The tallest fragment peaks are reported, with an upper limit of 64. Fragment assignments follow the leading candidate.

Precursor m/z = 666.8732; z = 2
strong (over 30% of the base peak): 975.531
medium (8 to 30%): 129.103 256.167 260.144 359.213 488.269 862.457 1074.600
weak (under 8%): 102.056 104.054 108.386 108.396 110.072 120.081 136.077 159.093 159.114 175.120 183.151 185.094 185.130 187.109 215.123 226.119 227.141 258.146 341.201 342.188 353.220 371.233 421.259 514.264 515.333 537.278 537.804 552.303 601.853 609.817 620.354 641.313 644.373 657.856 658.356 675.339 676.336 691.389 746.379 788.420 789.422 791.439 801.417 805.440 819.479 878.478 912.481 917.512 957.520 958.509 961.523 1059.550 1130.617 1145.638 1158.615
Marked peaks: 175.120 -> y1 | 421.259 -> y3 | 819.479 -> y7 | 514.264 -> b4 | 912.481 -> b8 | 1059.550 -> b9 | 1158.615 -> b10 | 657.856 -> precursor-18(2+) | 658.356 -> precursor-17(2+) | 102.056 -> imm E | 120.081 -> imm F
ID: REIDGLVEFVR
Match probability: 90%
Not ruled out: none in contention
Modifications: none; Theoretical neutral mass: 1331.7197 Da; Precursor error: +9.1 ppm; Cleavages seen: 4 of 10; Protein's organism: Acididesulfobacillus acetoxydans
Probable co-eluting peptide: MKVPSFELQVR (2+, m/z 667.37): 260.144 -> b2 | 359.213 -> b3 | 515.333 -> y4 | 644.373 -> y5 | 878.478 -> y7 | 975.531 -> y8 | 1074.600 -> y9

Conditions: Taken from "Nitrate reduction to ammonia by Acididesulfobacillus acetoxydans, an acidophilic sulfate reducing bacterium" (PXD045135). Biological source: Acididesulfobacillus acetoxydans. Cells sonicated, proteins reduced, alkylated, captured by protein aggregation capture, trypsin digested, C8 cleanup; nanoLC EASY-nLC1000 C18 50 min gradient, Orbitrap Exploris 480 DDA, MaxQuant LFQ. Digestion enzyme: trypsin. The peptide ions were fragmented by HCD; the mass spectrometer was Orbitrap Exploris 480.